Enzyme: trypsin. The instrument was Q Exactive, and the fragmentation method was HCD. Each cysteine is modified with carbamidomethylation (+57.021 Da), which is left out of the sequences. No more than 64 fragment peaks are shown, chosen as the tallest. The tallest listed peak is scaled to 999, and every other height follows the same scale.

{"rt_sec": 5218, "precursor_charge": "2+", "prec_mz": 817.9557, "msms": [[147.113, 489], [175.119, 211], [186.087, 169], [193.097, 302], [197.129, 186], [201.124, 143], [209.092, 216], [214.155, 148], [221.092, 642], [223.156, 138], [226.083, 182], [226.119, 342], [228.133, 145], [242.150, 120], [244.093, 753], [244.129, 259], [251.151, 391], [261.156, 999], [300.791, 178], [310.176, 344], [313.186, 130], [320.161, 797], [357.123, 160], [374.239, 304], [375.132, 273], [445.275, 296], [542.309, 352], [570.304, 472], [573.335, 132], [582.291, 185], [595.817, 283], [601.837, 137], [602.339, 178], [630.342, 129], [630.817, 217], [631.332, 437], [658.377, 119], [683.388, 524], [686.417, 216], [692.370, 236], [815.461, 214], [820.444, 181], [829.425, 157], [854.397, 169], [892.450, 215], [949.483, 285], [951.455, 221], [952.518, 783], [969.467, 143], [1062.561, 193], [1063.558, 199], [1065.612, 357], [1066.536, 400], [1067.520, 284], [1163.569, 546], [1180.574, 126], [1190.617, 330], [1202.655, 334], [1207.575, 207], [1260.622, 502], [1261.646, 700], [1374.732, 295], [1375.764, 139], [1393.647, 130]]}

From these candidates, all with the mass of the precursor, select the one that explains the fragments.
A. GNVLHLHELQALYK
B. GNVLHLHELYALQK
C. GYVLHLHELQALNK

C fits best.

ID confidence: high, 99%
Peak assignments: y2 at 261.156; b3 at 320.161; y8 at 952.518; b11 at 1261.646; b2 at 221.092; b6 at 683.388; y1 at 147.113; b5 at 570.304; b11(2+) at 631.332; int(LH) at 251.151; y9 at 1065.612; a5 at 542.309; y10 at 1202.655; b10 at 1190.617; y3 at 374.239; a2 at 193.097; y4 at 445.275; b12 at 1374.732; b8 at 949.483; b10(2+) at 595.817; y2-NH3 at 244.129; y6 at 686.417; y7 at 815.461; b9 iso1 at 1063.558; b9 at 1062.561; b7 at 820.444; y10(2+) iso1 at 602.339; int(LQ-CO) at 214.155; int(LN) at 228.133; int(LH-CO) at 223.156; y10(2+) at 601.837; y5 at 573.335; int(LQA) at 313.186; int(LQ) at 242.150; y11(2+) at 658.377